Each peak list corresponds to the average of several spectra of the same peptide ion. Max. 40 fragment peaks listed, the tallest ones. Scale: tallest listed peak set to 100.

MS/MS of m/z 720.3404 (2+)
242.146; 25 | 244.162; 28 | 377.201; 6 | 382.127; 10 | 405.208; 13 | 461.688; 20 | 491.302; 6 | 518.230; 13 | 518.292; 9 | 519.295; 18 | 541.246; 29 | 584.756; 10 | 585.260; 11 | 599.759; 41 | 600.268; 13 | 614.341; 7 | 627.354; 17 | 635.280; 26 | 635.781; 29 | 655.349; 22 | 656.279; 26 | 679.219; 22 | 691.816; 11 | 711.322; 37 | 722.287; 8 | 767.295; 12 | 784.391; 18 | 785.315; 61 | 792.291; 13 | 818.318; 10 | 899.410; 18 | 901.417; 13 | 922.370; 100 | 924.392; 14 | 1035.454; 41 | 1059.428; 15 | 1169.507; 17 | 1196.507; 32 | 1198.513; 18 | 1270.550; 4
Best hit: GLAYLHEDC(cam)HPK
Certainty: 0.99
PTMs: carbamidomethylation on C9; Formula: C63H94N18O19S; Monoisotopic mass: 1438.6663 Da; Explained intensity: 81%
Annotation: 244.162 [y2] | 541.246 [y4] | 656.279 [y5] | 785.315 [y6] | 922.370 [y7] | 461.688 [y7++] | 1035.454 [y8] | 518.230 [y8++] | 1198.513 [y9] | 599.759 [y9++] | 635.280 [y10++] | 691.816 [y11++] | 242.146 [b3] | 405.208 [b4] | 518.292 [b5] | 655.349 [b6] | 784.391 [b7] | 899.410 [b8] | 1059.428 [b9] | 1196.507 [b10] | 767.295 [y6-H2O] | 627.354 [a6] | 711.322 [precursor-H2O++] | 382.127 [int HED] | 600.268 [y9++ isotope] | 635.781 [y10++ isotope]

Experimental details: The sample was sourced from Zea mays. Fragmentation = CID.